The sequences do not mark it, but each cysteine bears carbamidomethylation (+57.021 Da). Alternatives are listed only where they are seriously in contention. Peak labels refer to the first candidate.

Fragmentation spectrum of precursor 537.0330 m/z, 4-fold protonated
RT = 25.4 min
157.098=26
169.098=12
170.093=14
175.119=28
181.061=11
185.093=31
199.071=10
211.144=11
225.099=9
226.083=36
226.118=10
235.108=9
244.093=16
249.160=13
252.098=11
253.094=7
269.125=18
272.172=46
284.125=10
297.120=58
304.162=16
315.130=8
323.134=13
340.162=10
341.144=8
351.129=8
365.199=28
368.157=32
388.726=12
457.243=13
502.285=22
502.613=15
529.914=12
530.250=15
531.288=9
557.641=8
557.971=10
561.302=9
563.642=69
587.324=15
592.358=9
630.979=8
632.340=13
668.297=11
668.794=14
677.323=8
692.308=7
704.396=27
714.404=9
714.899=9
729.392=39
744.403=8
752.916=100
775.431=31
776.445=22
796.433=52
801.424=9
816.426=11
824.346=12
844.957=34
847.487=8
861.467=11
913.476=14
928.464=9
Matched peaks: y1+ (175.119); y2+ (304.162); y4+ (561.302); y5+ (632.340); y6+ (729.392); y6++ (365.199); y7+ (816.426); y8+ (913.476); y8++ (457.243); y13++ (704.396); y14++ (752.916); y14+++ (502.285); y15++ (796.433); y15+++ (531.288); y16++ (844.957); y16+++ (563.642); y17+++ (587.324); b2+ (244.093); b3+ (315.130); y14-NH3++ (744.403); b2-H2O+ (226.083); b3-H2O+ (297.120); b4-H2O+ (368.157); PS-CO internal (157.098); AP internal (169.098); PS internal (185.093); PVRAPA internal (592.358)
Candidate sequences: {"ENAAAPSPVRAPAPSPAKEER": "99%"}
PTMs: none | Formula: C91H149N29O31 | Calculated monoisotopic mass: 2144.0974 Da | Matched intensity: 62% | Bond coverage: 14 of 20 | Taxon: Homo sapiens | Measured neutral mass: 2144.103 Da | Residues the ladder does not order: E1-N2, V9-A13, K18-E19

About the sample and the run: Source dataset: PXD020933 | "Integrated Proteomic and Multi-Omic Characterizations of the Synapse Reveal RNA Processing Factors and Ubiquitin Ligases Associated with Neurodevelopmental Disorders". The study's record names Homo sapiens and Mus musculus. Experimental condition: strain: hiPSC-derived induced neurons; material: induced neurons; time: 3 weeks; extract: postsynaptic density fraction. Cleaved with trypsin. The instrument was Q Exactive, and the fragmentation method was HCD.